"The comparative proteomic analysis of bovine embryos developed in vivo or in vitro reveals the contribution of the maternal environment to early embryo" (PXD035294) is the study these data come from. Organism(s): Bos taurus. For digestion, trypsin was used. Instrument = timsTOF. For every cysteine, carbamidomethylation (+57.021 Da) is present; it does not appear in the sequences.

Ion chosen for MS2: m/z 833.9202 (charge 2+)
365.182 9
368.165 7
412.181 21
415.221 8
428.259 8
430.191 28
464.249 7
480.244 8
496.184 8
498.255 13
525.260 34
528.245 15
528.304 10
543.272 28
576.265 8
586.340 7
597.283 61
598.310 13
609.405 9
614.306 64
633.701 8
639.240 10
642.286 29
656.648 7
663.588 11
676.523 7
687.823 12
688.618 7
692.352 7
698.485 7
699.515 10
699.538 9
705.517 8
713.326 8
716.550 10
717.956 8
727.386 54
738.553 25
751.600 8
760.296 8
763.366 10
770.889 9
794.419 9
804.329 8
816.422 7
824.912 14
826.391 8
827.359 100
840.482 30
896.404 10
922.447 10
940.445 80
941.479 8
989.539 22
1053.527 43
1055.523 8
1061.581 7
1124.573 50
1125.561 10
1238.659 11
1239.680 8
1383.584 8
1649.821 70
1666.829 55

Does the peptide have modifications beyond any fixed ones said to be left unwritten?
Yes, the peptide has oxidation on M13.

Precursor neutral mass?
1665.826 Da. Working: subtract the proton mass 1.00728 from the m/z, then multiply by 2.

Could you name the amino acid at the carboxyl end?
The residue is lysine (K).

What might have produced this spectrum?
QATEIAILNANYM(ox)AK
Confidence: 0.99
Other candidates: nothing close

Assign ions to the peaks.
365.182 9 y3
368.165 7 ?
412.181 21 b4-H2O
415.221 8 ?
428.259 8 ?
430.191 28 b4
464.249 7 y4-CH4SO
480.244 8 ?
496.184 8 internal ANYM(ox)
498.255 13 ?
525.260 34 b5-H2O
528.245 15 y4
528.304 10 ?
543.272 28 b5
576.265 8 ?
586.340 7 ?
597.283 61 b6-NH3
598.310 13 ?
609.405 9 ?
614.306 64 b6
633.701 8 ?
639.240 10 ?
642.286 29 y5
656.648 7 ?
663.588 11 ?
676.523 7 ?
687.823 12 ?
688.618 7 ?
692.352 7 ?
698.485 7 ?
699.515 10 ?
699.538 9 ?
705.517 8 ?
713.326 8 y6
716.550 10 ?
717.956 8 ?
727.386 54 b7
738.553 25 ?
751.600 8 ?
760.296 8 ?
763.366 10 y7-CH4SO
770.889 9 ?
794.419 9 ?
804.329 8 ?
816.422 7 ?
824.912 14 prec-H2O(2+)
826.391 8 ?
827.359 100 y7
840.482 30 b8
896.404 10 ?
922.447 10 ?
940.445 80 y8
941.479 8 ?
989.539 22 y9-CH4SO
1053.527 43 y9
1055.523 8 ?
1061.581 7 ?
1124.573 50 y10
1125.561 10 ?
1238.659 11 ?
1239.680 8 ?
1383.584 8 ?
1649.821 70 ?
1666.829 55 prec

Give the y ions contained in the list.
y3, y4, y5, y6, y7, y8, y9 and y10.

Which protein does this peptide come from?
glycine dehydrogenase (aminomethyl-transferring) (GLDC, A0AAA9TQS0), residues 849 to 863.

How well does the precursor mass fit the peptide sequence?
The theoretical m/z is 833.9271, which gives an error of -8.3 ppm.